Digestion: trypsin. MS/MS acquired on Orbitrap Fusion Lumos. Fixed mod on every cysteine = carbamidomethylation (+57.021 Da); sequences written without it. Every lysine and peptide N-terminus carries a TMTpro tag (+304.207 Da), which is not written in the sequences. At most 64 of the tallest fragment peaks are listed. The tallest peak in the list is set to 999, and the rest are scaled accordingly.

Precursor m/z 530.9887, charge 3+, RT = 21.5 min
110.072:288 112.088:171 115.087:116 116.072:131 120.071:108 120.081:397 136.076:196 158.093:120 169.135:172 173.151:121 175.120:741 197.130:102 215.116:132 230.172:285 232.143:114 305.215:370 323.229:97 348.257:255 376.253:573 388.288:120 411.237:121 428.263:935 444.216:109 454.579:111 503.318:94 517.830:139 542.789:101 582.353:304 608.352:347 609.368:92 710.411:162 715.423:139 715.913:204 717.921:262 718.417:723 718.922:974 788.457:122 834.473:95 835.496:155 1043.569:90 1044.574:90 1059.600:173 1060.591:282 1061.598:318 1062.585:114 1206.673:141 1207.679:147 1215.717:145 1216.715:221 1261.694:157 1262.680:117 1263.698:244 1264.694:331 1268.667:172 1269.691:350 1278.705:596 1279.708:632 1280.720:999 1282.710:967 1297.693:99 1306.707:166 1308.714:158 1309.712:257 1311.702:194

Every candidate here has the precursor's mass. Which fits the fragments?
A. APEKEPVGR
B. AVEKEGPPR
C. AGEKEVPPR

A, peptide APEKEPVGR.

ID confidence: 0.99
Labelled peaks: y4 428.263; y1 175.120; b1 376.253; whole tag 305.215; y8++ 608.352; b5++ 582.353; a1 348.257; imm(R-NH3) 112.088; y8 1215.717; b4++ 517.830; y2-NH3 215.116; y4-NH3 411.237; y1-NH3 158.093; y2 232.143